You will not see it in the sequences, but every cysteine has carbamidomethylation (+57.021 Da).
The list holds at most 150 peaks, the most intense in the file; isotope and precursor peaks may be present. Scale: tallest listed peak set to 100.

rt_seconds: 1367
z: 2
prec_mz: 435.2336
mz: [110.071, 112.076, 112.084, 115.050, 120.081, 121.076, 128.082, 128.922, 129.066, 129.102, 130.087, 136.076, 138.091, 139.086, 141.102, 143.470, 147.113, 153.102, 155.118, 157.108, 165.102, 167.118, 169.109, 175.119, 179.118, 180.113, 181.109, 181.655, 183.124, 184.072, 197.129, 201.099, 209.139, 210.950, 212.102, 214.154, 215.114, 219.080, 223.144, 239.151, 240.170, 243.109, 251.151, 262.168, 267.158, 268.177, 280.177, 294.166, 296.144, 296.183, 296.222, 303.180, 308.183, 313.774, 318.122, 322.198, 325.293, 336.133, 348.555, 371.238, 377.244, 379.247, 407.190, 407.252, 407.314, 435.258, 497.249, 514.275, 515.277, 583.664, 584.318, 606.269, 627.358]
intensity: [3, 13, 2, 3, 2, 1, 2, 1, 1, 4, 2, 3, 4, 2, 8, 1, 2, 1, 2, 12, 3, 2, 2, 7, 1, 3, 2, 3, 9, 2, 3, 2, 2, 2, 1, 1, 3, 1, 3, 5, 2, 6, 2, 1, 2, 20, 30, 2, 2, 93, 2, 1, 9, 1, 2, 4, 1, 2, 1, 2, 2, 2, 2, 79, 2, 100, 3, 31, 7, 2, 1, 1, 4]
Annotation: 175.119 y1, 303.180 y2, 514.275 y4, 627.358 y5, 115.050 b2, 243.109 b3, 157.108 y1-H2O, 497.249 y4-NH3, 215.114 a3, 515.277 y4 isotope
Proposed peptides:
1. GGQIPNQR [0.90]
PTMs: none
Chemical formula: C35H60N14O12
Calculated monoisotopic mass: 868.4515 Da
Matched intensity: 14%
Backbone bonds with an ion: 5 of 7
Protein match: Probable integral membrane cytochrome D ubiquinol oxidase (Subunit I) CydA (Cytochrome BD-I oxidase subunit I) (cydA, L7N662)
Location: 364-371
Organism: Mycobacterium tuberculosis

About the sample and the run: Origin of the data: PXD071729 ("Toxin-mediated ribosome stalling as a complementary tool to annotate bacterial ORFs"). The sample was taken from Mycobacterium tuberculosis H37Rv. The protease here was trypsin. The instrument in this experiment was Orbitrap Eclipse.